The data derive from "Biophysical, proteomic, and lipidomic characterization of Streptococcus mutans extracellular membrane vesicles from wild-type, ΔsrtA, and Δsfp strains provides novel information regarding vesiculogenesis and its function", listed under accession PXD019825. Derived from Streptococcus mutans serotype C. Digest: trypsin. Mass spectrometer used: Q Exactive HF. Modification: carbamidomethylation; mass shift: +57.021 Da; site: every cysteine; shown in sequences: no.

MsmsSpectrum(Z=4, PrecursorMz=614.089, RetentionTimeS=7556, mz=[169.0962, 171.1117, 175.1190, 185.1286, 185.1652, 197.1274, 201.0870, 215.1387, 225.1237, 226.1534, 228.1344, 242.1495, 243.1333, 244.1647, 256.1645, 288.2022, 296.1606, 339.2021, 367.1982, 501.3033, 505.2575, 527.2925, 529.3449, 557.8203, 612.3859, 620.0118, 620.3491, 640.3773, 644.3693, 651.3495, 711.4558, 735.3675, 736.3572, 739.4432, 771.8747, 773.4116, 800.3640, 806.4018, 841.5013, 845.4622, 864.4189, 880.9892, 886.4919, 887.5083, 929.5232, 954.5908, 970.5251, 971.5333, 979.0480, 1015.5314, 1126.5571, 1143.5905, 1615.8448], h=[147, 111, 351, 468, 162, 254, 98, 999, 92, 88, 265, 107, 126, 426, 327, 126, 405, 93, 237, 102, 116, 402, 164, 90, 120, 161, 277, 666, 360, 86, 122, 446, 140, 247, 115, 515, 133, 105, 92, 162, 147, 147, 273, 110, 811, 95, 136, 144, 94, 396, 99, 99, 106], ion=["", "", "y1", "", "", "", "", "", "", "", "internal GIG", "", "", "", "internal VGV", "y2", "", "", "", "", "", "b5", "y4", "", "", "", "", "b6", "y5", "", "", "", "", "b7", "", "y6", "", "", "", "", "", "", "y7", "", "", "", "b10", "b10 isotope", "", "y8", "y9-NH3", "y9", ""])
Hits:
1) DRVGVIVSSGIGGLQELEDQIIR, probability 99%
Cleavages seen: 12 of 22
Protein match: 3-oxoacyl-[acyl-carrier-protein] synthase 2 (fabF, A0AAX1K2D4)
Neutral mass: 2452.327 Da